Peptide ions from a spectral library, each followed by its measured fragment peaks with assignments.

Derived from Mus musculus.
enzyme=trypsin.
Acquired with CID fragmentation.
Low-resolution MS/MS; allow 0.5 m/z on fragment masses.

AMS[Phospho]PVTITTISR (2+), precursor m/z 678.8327
630.10;100.00 [p-98^2] 529.01;65.23 [y10-98^2] 577.50;22.66 [y5]
987.65;17.52 [y9] 645.83;15.81 669.97;15.75 [p-18^2]
791.52;14.29 [y7] 690.45;9.59 [y6] 988.63;7.92 [y9 13C]
370.02;7.33 [b3] 661.13;6.13 651.93;5.77
649.27;5.43 [b6-18] 476.38;5.08 [y4] 654.84;4.99
578.35;4.82 [y5 13C] 620.79;4.43 594.70;4.28
792.55;4.03 [y7 13C] 639.94;3.97 634.49;3.84
551.21;3.80 666.48;3.66 664.27;3.15
691.57;2.95 [y6 13C] 660.20;2.90 1154.61;2.88
614.41;2.82 519.78;2.80 580.43;2.79
662.56;2.69 468.08;2.58 566.46;2.55
646.76;2.55 643.08;2.49 762.36;2.39 [b7-18]
494.34;2.33 [y9^2] 653.35;2.32 375.23;2.20 [y3]
569.47;2.13 [b6-98] 890.57;2.10 [y8] 630.99;2.09
612.33;2.07 668.47;2.06 650.29;2.04 [b6-18 13C]
618.17;1.92 635.36;1.92 682.44;1.85 [b7-98]
606.81;1.84 863.45;1.82 621.46;1.78
862.54;1.75 568.80;1.63 795.95;1.63
1155.61;1.63 272.52;1.63 262.64;1.59
636.43;1.58 581.39;1.57 570.32;1.56
564.79;1.49 667.58;1.48 369.15;1.44
533.74;1.43 891.83;1.43 784.71;1.41
658.72;1.39 831.58;1.38 929.86;1.37
615.74;1.36 763.25;1.36 [b7-18 13C] 1077.55;1.34
520.47;1.33 716.54;1.31 893.55;1.29
638.54;1.28 866.50;1.26 665.42;1.24
266.56;1.22 864.58;1.20 808.44;1.17
997.50;1.15 440.28;1.15 538.26;1.13
552.34;1.12 815.35;1.10 265.81;1.10
780.55;1.06 884.59;1.05 783.52;1.03
861.28;1.02 729.45;1.00
Match confidence: 0.99

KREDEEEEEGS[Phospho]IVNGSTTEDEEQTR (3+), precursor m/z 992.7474
960.42;100.00 [p-98^3] 954.54;31.37 961.40;14.61
981.12;12.35 1366.60;9.81 [y12] 757.13;6.80 [b13-98^2]
948.39;6.76 1252.50;5.03 [y11] 1158.10;4.94 [b20^2]
1367.59;4.29 [y12 13C] 707.54;4.20 [b12-98^2] 1108.64;4.07 [y9]
1007.45;4.05 [y8] 975.50;3.70 662.42;3.26 [y5]
955.54;3.23 777.42;3.22 [y6] 1253.60;3.05 [y11 13C]
1109.42;2.91 814.11;2.88 [b14-98^2] 805.77;2.77
1368.56;2.64 757.87;2.56 886.16;2.43 [b16-98^2]
1174.55;2.41 [b9] 969.05;2.38 976.28;2.29
863.46;2.24 1465.67;2.24 [y13] 1008.40;2.14 [y8 13C]
949.15;2.07 906.43;2.01 [y7] 806.59;2.00
842.47;1.99 650.98;1.93 1045.35;1.88
1195.50;1.83 918.78;1.80 1175.49;1.77 [b9 13C]
927.44;1.70 942.24;1.68 1350.87;1.65
843.57;1.63 743.11;1.62 944.02;1.62
891.80;1.54 1300.45;1.54 1197.60;1.50
943.05;1.50 967.45;1.49 862.82;1.49
1349.75;1.48 778.40;1.47 [y6 13C] 916.35;1.47
901.95;1.47 529.30;1.45 935.17;1.44
1234.70;1.43 748.27;1.42 1196.43;1.40
966.01;1.40 917.61;1.38 936.31;1.36
1052.65;1.33 937.48;1.33 946.19;1.30
926.62;1.28 1254.66;1.28 979.19;1.26
1160.18;1.25 944.85;1.24 533.37;1.20
978.30;1.18 908.91;1.17 1466.53;1.15 [y13 13C]
939.63;1.15 1051.63;1.14 1091.66;1.12
1512.80;1.12 1239.23;1.11 964.08;1.11
1168.29;1.07 1159.22;1.07 1173.86;1.07
1513.74;1.06 1042.82;1.05 1046.74;1.05
907.41;1.04 [y7 13C] 1414.53;1.04 1401.90;1.03
787.45;1.02 693.33;1.01
Match confidence: 0.99